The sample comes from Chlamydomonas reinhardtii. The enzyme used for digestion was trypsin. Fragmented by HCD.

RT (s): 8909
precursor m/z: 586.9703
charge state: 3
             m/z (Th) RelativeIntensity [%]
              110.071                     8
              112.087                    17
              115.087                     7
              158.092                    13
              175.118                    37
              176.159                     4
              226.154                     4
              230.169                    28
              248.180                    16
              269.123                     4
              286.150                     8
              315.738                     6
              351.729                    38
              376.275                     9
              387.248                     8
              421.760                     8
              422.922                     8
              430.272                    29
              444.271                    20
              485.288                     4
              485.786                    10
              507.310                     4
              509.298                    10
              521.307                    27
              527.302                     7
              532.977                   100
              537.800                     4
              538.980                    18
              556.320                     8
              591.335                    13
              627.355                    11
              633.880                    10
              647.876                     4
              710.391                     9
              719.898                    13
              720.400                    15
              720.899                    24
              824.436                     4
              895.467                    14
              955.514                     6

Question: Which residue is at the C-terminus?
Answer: Arginine, written R.

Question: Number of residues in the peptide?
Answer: The peptide has 11 residues.

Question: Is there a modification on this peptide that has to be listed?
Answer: Yes, the peptide is modified: a TMT 6/10/11-plex tag on the N-terminus, a TMT 6/10/11-plex tag on K1, oxidation on M5 and phosphorylation on S8.

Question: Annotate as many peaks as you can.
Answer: 175.118 -> y1, 351.729 -> b2^2, 387.248 -> b3^2, 444.271 -> b4^2, 158.092 -> y1-17, 286.150 -> y2-17, 485.288 -> y4-98, 556.320 -> y5-98, 627.355 -> y6-98, 112.087 -> imm(R-17), 230.169 -> intact tag

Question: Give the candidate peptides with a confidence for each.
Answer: [+229.1629]-K[+229.1629]DANM[+15.9949]AAS[+79.9663]LQR
Chance of being right: 99%
Could also be: nothing close

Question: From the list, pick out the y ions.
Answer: y1.

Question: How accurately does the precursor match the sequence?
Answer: The mass error is -0.6 ppm, as the calculated m/z is 586.9706.

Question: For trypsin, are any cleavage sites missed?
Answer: 1, namely after K1.

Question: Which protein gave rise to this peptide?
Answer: Flagellar associated protein (CHLRE_03g171900v5, A0A2K3DX53), residues 486 to 496.